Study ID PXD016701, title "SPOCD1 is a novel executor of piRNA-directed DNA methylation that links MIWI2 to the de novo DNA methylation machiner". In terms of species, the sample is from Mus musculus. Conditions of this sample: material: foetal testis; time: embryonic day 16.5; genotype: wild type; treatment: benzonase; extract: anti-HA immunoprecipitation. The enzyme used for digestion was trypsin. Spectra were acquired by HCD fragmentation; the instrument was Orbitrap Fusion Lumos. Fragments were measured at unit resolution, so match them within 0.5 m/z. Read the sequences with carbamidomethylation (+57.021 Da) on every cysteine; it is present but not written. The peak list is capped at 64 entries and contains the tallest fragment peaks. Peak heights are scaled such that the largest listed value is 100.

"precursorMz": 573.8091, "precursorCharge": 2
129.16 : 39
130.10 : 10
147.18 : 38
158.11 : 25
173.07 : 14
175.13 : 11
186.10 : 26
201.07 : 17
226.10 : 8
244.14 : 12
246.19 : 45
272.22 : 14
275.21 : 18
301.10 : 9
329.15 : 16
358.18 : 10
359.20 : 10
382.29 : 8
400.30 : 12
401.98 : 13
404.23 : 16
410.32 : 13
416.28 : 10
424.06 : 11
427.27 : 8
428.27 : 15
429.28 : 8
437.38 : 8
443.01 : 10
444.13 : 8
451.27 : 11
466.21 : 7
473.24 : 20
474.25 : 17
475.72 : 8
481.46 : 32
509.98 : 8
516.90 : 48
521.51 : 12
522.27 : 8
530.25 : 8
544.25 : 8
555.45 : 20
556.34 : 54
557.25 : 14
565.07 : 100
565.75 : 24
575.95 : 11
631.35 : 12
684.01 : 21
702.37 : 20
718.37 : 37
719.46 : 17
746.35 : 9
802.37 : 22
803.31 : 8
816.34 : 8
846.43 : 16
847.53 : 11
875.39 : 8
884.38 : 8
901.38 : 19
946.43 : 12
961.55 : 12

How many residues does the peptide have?
Length: 11 residues.

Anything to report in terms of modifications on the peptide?
No, there is none to report.

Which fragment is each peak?
m/z 565.07: p-18^2+
m/z 516.90: y10^2+
m/z 246.19: y2
m/z 129.16: y1-18
m/z 147.18: y1
m/z 718.37: y7
m/z 481.46: y9^2+
m/z 186.10: b2
m/z 158.11: a2
m/z 802.37: b8
m/z 901.38: b9
m/z 719.46: y7 M+1
m/z 846.43: y8
m/z 631.35: y6
m/z 961.55: y9
m/z 416.28: y4
m/z 301.10: b3
m/z 544.25: y5
m/z 803.31: b8 M+1
m/z 884.38: b9-17

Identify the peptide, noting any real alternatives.
NADKSSQAVVK
Match confidence: very high
Runners-up: none in contention